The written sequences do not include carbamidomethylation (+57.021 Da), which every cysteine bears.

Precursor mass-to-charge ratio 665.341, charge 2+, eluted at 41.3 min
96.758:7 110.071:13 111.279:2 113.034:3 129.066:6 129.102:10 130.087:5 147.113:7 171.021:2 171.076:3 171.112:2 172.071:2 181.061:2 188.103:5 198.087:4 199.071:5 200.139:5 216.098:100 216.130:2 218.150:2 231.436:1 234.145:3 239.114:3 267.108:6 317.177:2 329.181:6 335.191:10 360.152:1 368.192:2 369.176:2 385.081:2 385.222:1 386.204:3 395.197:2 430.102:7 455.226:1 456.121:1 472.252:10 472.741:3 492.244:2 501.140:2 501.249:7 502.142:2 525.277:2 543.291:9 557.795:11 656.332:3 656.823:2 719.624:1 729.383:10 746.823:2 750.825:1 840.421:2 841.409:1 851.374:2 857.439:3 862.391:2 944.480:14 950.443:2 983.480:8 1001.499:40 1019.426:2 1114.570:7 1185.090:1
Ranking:
  TNIGSQSVAHTSK 0.99
Calculated monoisotopic mass: 1328.6684 Da; Explained intensity: 81%; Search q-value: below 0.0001; From protein: G-protein coupled receptors family 2 profile 2 domain-containing protein (TRIADDRAFT_57516, B3RZN3); Observed mass: 1328.667 Da
Fragment assignments:
imm. H 110.071
y1-18 129.102
y1-17 130.087
y1 147.113
internal IG 171.112
a2 188.103
b2-18 198.087
b2-17 199.071
b2 216.098
y2 234.145
internal HT 239.114
y3-18 317.177
b3 329.181
y3 335.191
internal GSQS 360.152
b4-18 368.192
b4-17 369.176
b4 386.204
b5-18 455.226
y4 472.252
y9^2 472.741
y10-18^2 492.244
y10^2 501.249
y5-18 525.277
y5 543.291
y11^2 557.795
prec-18^2 656.332
prec-17^2 656.823
y7 729.383
b9-18 840.421
b9-17 841.409
y8 857.439
y9 944.480
y10-18 983.480
y10 1001.499
y11 1114.570

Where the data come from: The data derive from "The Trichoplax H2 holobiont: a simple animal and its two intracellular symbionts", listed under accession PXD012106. The material is from Trichoplax sp. H2. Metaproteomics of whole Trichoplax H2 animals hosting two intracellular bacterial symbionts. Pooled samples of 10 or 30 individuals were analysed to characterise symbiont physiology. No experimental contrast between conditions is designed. Conditions of this sample: material: whole animals. Proteins were proteolysed with trypsin. Mass spectrometer Q Exactive, fragmentation HCD.